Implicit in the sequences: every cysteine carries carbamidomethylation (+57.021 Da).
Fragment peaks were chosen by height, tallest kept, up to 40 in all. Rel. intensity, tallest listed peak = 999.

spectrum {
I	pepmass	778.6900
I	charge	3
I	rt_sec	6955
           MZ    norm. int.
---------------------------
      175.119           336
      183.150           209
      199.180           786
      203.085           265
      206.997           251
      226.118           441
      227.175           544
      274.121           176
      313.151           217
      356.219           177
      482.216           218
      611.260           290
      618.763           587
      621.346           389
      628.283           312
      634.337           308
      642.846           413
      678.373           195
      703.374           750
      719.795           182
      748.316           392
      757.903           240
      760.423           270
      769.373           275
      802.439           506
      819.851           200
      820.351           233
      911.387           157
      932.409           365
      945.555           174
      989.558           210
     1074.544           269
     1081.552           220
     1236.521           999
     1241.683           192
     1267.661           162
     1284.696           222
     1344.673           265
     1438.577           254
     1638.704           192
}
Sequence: ILENPQSLSDPNNYHEFCR picked at isotope +1 (more likely than not, 80%); alternatively ILEN[Deamidated]PQSLSDPNNYHEFCR (less likely, 10%)
From protein: Exportin-7 (XPO7, Q9UIA9); Protein's organism: Homo sapiens; Neutral mass: 2333.048 Da (M+1 peak)
Ions assigned (first sequence):
y1: 175.12
y3: 482.22
y4: 611.26
y5: 748.32
y6: 911.39
y9: 1236.52
y9++: 618.76
y11: 1438.58
y11++: 719.80
y13: 1638.70
y13++: 819.85
y15++: 932.41
b2: 227.18
b3: 356.22
a2: 199.18
int PQ: 226.12
int PQS: 313.15
y13++ 13C: 820.35

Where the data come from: Sample species: Homo sapiens. The sample: strain: OVISE; material: cultured cells; genotype: ARID1A mutant with tet-inducible wild-type ARID1A; treatment: doxycycline (ARID1A induction); dose: 1 µg/ml; time: 96 h; medium: RPMI 1640 with 10% fetal calf serum. The digestion used trypsin. Dissociation method: HCD.